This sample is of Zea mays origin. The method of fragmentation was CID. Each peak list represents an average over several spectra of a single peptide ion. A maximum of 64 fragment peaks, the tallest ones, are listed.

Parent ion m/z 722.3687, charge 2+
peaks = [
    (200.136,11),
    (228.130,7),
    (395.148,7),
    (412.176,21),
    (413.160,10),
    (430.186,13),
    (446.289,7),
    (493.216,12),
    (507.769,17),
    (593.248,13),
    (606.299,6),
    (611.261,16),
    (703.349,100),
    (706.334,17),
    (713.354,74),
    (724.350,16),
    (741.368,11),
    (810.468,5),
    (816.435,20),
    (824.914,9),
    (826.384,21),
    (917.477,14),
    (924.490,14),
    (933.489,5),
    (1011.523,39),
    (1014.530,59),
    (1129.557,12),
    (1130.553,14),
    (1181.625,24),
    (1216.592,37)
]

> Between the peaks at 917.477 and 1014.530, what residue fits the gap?
A difference of 97.053 is observed; it matches proline (P), residue mass 97.053.

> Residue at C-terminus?
The residue is lysine (K).

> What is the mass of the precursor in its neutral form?
The m/z less the proton mass (1.00728), all multiplied by 2, is 1442.723 Da.

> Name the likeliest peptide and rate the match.
QVSDPTLPLC[Carbamidomethyl]WK (99%)

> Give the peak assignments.
493.216 (y3); 606.299 (y4); 703.349 (y5); 816.435 (y6); 917.477 (y7); 1014.530 (y8); 507.769 (y8++); 1129.557 (y9); 1216.592 (y10); 228.130 (b2); 430.186 (b4); 741.368 (b7); 412.176 (b4-H2O); 413.160 (b4-NH3); 611.261 (b6-NH3); 933.489 (b9-H2O); 200.136 (a2); 713.354 (p-H2O++); 1130.553 (y9 iso1)

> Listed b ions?
b2, b4 and b7.

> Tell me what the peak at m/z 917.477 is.
The peak at m/z 917.477 comes from y7, that is, the last 7 residues (TLPLCWK), charge 1+.

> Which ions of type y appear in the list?
y3, y4, y5, y6, y7, y8, y9 and y10.